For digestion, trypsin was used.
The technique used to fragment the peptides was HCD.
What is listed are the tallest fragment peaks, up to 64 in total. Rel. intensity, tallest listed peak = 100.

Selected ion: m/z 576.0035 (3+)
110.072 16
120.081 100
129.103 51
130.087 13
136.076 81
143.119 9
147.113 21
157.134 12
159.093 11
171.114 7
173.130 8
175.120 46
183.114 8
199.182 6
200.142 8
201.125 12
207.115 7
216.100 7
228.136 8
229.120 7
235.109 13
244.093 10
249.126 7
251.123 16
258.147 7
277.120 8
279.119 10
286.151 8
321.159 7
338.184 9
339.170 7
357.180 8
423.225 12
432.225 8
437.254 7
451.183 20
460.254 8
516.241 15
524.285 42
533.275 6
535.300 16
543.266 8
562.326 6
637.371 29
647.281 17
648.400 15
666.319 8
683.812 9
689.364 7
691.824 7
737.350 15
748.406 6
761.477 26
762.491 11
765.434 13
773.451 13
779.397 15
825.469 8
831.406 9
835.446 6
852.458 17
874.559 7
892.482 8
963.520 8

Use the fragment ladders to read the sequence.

The precursor is at m/z 576.0035, its charge is 3+, and its neutral mass is 1724.989 Da.

y ions, from the C-terminus, starting at water plus a proton (19.018):
y1 175.120: +156.102 = R
y2 338.184: +163.064 = Y
y3 437.254: +99.070 = V
y4 524.285: +87.031 = S
y5 637.371: +113.086 = L/I
y6 765.434: +128.063 = Q
y7 852.458: +87.024 = S
Last y -> MH+ (whole peptide): 873.54 = a gap, not read here

b ions: N-terminus first, starting mass one proton (1.007):
b2 171.114: +170.107 = a mass that would fit A + V, or G + L/I
b ion 535.300: +364.186 = a gap, not read here
b ion 761.477: +226.177 = a mass that would fit L/I + L/I
b ion 874.559: +113.082 = L/I

Combined: [170.107][364.186][226.177]LSQLSVYR. These steps give only the mass of each gap. Each L may be isoleucine.

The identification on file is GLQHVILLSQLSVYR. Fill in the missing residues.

170.107 = GL (calculated 170.106)
364.186 = QHV (calculated 364.186)
226.177 = IL (calculated 226.168)
Its calculated mass is 1724.994 Da, and the precursor gives 1724.989.

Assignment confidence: very high
Annotation: 136.08 (imm(Y)); 175.12 (y(1)); 524.29 (y(4)); 637.37 (y(5)); 761.48 (b(7)); 852.46 (y(7)); 535.30 (b(5)); 110.07 (imm(H)); 765.43 (y(6)); 338.18 (y(2)); 143.12 (a(2)); 437.25 (y(3)); 171.11 (b(2)); 321.16 (y(2)-NH3); 874.56 (b(8)); 835.45 (y(7)-NH3); 748.41 (y(6)-NH3)